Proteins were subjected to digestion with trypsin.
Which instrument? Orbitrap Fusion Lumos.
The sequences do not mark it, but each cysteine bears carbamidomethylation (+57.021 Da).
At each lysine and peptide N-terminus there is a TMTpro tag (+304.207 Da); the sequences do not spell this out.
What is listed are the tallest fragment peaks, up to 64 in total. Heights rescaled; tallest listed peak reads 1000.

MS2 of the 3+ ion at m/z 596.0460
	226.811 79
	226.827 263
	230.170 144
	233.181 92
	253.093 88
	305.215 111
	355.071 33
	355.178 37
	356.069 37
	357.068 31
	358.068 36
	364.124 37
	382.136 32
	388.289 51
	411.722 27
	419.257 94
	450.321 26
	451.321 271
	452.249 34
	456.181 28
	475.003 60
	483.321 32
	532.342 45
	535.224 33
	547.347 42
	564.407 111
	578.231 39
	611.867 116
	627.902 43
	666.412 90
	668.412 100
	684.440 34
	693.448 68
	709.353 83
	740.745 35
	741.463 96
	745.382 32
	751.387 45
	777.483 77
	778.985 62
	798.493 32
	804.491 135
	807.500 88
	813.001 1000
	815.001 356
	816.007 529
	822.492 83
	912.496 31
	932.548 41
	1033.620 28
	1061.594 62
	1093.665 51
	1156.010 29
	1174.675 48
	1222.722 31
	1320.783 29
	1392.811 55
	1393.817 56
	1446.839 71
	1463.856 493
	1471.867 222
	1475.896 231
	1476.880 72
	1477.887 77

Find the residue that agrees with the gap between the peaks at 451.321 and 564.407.
The observed gap, 113.086, agrees with the residue mass of leucine or isoleucine (L/I), 113.084.

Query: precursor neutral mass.
M = (m/z − 1.00728) × 3 = 1785.116 Da.

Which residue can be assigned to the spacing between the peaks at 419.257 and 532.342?
Gap of 113.085 observed, consistent with residue mass 113.084 for leucine or isoleucine (L/I).

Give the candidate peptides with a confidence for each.
1. NLKEEIK - 0.99

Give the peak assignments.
[(451.321, "y1"), (611.867, "b5^2+"), (305.215, "tag ion"), (564.407, "y2"), (668.412, "b6^2+"), (419.257, "b1"), (822.492, "y4"), (693.448, "y3"), (532.342, "b2"), (627.902, "y5^2+"), (547.347, "b4^2+"), (684.440, "y6^2+"), (1222.722, "b5")]

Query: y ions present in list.
y1, y2, y3, y4, y5 and y6.

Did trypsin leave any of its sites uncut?
1, C-terminal to K3.